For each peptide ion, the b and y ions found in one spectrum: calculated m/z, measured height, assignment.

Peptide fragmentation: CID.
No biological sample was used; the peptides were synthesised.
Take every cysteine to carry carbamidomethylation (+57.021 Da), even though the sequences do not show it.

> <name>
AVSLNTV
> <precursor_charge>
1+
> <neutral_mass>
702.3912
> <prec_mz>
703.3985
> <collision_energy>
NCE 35
	(258.145 316) [b3]
	(333.177 1473) [y3]
	(371.229 947) [b4]
	(446.261 737) [y4]
	(485.272 4946) [b5]
	(533.293 4526) [y5]
	(586.320 10000) [b6]
	(632.361 105) [y6]
//

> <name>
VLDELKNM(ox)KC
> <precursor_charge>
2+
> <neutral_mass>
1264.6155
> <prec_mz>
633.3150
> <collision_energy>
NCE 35
	(213.160 563) [b2]
	(307.143 2253) [y2]
	(328.187 2253) [b3]
	(348.662 141) [y5++]
	(405.204 282) [y6++]
	(454.179 1127) [y3]
	(457.229 3240) [b4]
	(469.725 1831) [y7++]
	(480.247 563) [b8++]
	(527.239 10000) [y8++]
	(544.294 3521) [b9++]
	(568.222 4648) [y4]
	(570.313 3521) [b5]
	(583.781 3521) [y9++]
	(696.317 5913) [y5]
	(698.408 423) [b6]
	(809.401 2676) [y6]
	(812.451 1831) [b7]
	(938.443 1409) [y7]
	(959.487 1127) [b8]
	(1053.470 4084) [y8]
	(1087.582 4788) [b9]
//

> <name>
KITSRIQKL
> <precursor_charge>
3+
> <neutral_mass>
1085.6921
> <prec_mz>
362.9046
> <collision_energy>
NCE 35
	(414.259 1053) [b7++]
	(423.264 5264) [y7++]
	(478.306 4736) [b8++]
	(479.806 10000) [y8++]
//

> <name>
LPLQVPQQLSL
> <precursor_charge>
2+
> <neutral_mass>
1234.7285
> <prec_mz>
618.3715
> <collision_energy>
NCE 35
	(219.134 1052) [y2]
	(324.228 316) [b3]
	(332.218 526) [y3]
	(452.287 1052) [b4]
	(460.277 631) [y4]
	(551.355 10000) [b5]
	(588.335 1263) [y5]
	(648.408 211) [b6]
	(685.388 7893) [y6]
	(776.466 737) [b7]
	(784.456 211) [y7]
	(904.525 1474) [b8]
	(912.515 211) [y8]
	(1017.609 3368) [b9]
	(1104.641 211) [b10]
	(1122.652 105) [y10]
//

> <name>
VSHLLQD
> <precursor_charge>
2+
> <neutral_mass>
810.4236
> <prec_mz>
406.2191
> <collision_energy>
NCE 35
	(134.045 2100) [y1]
	(187.108 200) [b2]
	(262.103 2200) [y2]
	(275.671 300) [b5++]
	(313.169 2200) [y5++]
	(324.167 500) [b3]
	(339.700 10000) [b6++]
	(375.187 1100) [y3]
	(437.251 1200) [b4]
	(488.271 300) [y4]
	(550.335 4199) [b5]
	(625.330 400) [y5]
	(678.393 6201) [b6]
	(712.362 300) [y6]
//

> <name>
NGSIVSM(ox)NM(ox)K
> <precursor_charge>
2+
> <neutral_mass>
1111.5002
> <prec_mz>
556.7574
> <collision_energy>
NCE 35
	(172.072 400) [b2]
	(259.104 1200) [b3]
	(294.148 200) [y2]
	(371.167 200) [y6++]
	(372.188 1700) [b4]
	(408.191 1100) [y3]
	(427.709 600) [y7++]
	(471.256 2900) [b5]
	(499.736 1100) [y9++]
	(642.259 8599) [y5]
	(705.324 200) [b7]
	(741.327 10000) [y6]
	(819.367 200) [b8]
	(854.411 3301) [y7]
	(941.443 400) [y8]
	(966.402 600) [b9]
//